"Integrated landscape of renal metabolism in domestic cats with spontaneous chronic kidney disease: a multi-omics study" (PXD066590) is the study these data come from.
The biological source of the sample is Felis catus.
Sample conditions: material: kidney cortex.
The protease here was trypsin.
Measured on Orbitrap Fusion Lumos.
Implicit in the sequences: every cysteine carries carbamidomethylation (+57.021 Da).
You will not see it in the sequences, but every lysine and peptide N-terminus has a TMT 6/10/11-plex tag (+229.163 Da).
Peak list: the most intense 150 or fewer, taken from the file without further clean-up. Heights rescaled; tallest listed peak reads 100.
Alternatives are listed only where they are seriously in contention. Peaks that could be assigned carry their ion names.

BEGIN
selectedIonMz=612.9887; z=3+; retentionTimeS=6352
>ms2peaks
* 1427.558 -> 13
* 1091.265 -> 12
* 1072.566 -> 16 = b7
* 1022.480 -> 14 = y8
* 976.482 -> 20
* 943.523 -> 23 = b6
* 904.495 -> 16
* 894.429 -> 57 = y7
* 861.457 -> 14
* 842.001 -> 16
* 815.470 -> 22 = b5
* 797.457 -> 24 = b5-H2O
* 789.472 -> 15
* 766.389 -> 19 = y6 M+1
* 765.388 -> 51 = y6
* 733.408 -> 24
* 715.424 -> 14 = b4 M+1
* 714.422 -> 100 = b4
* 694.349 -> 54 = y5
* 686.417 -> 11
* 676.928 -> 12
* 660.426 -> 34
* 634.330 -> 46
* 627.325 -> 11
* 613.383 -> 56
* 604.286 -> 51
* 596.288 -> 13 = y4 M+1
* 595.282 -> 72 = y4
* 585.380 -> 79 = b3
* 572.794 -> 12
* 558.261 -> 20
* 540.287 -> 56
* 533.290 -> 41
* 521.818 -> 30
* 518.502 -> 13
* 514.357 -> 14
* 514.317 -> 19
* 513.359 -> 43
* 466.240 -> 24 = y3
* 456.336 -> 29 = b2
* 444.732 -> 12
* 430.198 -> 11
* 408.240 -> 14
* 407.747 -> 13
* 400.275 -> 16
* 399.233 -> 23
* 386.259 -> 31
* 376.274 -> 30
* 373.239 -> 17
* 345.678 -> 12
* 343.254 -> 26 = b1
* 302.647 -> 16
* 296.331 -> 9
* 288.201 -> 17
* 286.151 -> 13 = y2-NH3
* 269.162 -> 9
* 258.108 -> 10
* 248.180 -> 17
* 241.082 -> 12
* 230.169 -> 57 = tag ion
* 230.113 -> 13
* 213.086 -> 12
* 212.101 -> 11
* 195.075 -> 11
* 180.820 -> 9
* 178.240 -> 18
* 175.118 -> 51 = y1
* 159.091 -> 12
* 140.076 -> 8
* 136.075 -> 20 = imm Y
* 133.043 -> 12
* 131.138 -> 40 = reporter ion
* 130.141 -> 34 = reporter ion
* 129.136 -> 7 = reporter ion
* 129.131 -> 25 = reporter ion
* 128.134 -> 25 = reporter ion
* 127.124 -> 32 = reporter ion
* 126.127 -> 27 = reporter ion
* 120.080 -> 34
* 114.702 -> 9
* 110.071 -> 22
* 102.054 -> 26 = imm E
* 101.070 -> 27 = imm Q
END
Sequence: ILEETQEAVEYQR (confident, 99%)
Modifications: only the fixed ones
Precursor mass error: -1.4 ppm
Species: Felis catus
Likely co-fragmented peptide: AVIFEDCAVPM(ox)ANR [z=3] - 400.28 = b2 | 513.36 = b3 | 604.29 = y5 | 660.43 = b4 | 789.47 = b5 | 904.50 = b6